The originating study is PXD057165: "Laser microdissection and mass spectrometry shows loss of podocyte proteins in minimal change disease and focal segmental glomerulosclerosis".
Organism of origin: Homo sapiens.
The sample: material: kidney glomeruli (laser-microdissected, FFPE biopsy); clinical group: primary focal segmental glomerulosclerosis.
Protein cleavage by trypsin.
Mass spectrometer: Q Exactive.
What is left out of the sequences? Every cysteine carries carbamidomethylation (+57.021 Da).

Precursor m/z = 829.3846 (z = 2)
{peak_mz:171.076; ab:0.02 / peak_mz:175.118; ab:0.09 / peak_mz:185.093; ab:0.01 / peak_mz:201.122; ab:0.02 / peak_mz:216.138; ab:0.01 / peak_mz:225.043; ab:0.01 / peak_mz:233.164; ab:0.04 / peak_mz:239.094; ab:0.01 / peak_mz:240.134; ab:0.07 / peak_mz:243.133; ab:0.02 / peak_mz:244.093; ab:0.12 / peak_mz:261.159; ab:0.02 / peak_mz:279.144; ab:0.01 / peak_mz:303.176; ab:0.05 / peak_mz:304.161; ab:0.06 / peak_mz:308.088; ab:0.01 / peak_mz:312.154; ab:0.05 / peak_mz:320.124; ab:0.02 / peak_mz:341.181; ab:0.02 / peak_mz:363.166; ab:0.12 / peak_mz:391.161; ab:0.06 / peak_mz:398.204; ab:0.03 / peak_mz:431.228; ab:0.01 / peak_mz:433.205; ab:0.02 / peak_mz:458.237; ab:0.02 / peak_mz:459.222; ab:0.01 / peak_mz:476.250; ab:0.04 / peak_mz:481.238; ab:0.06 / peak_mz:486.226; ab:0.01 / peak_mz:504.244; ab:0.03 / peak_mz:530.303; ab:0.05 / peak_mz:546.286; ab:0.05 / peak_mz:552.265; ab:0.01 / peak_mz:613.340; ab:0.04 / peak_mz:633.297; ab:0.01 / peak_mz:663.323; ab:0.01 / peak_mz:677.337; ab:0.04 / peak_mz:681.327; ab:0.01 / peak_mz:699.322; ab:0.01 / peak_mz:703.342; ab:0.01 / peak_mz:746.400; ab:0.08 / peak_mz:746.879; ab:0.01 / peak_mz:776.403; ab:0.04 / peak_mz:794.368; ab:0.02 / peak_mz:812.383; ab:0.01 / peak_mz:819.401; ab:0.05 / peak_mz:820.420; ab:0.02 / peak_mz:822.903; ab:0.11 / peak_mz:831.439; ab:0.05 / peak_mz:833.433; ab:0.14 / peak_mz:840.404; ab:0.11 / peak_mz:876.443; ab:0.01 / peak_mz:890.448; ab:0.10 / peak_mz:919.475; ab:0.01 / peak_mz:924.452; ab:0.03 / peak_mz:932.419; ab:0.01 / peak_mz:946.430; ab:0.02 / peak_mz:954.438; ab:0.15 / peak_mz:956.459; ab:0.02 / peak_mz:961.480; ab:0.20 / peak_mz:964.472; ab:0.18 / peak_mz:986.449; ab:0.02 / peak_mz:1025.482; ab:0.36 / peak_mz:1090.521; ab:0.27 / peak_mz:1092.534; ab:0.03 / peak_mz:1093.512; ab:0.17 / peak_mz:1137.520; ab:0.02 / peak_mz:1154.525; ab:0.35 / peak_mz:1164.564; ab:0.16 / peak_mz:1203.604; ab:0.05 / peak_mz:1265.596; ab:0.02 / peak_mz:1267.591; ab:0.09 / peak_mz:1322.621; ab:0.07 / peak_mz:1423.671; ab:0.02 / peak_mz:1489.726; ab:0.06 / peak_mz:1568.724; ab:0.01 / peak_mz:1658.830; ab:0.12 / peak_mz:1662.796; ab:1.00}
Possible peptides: {"AGDFLEANYM(+15.99)NLQR": "confident, 99%"}
Modifications: oxidation on M10
Elemental formula: C71H108N20O24S
Precursor mass error: -1.2 ppm
Intensity explained: 42%
Cleavages seen: 10 of 13
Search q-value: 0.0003
Precursor neutral mass: 1656.755 Da
Order taken from the database: A1-D3, N11-L12
Fragment annotation:
y1 175.12
b3 244.09
y2 303.18
GDF internal 320.12
a4 363.17
b4 391.16
GDFL internal 433.21
a5 476.25
b5 504.24
y4 530.30
y5-CH4SO 613.34
y5 677.34
y11-NH3^2+ 699.32
y6-CH4SO 776.40
y6 840.40
y7-CH4SO 890.45
y7 954.44
y8-CH4SO 961.48
y8 1025.48
y9-CH4SO 1090.52
y9 1154.53
y10-CH4SO 1203.60
y13-H2O 1568.72